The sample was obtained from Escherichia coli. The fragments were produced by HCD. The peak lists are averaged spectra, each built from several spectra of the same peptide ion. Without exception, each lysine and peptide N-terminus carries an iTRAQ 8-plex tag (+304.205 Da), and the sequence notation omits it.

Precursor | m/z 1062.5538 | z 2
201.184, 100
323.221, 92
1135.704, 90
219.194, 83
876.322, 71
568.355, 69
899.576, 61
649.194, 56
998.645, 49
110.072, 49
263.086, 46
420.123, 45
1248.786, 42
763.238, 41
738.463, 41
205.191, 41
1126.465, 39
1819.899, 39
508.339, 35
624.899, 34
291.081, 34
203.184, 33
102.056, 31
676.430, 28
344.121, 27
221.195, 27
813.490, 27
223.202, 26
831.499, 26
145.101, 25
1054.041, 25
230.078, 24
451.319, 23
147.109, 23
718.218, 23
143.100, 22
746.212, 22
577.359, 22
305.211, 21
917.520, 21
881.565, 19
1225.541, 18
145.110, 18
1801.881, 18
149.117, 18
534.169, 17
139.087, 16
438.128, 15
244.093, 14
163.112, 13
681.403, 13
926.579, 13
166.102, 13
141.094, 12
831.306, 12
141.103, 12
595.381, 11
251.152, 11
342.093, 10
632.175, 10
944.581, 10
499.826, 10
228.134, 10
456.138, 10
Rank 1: C[Pyro-carbamidomethyl]FENDNIIHVSGK - 0.90
Mods: cyclised carbamidomethylation on C1
Matched intensity: 16%
Bond coverage: 4 of 12
Protein: Ribosome-binding ATPase YchF (ychF, P0ABU2)
Ion assignments: imm. E = 102.056, imm. H = 110.072, whole tag = 305.211, y1 = 451.319, y2 = 508.339, y3-H2O = 577.359, y4-H2O = 676.430, y5-H2O = 813.490, y5 = 831.499, y6-H2O = 926.579, y6 = 944.581, precursor-NH3²⁺ = 1054.041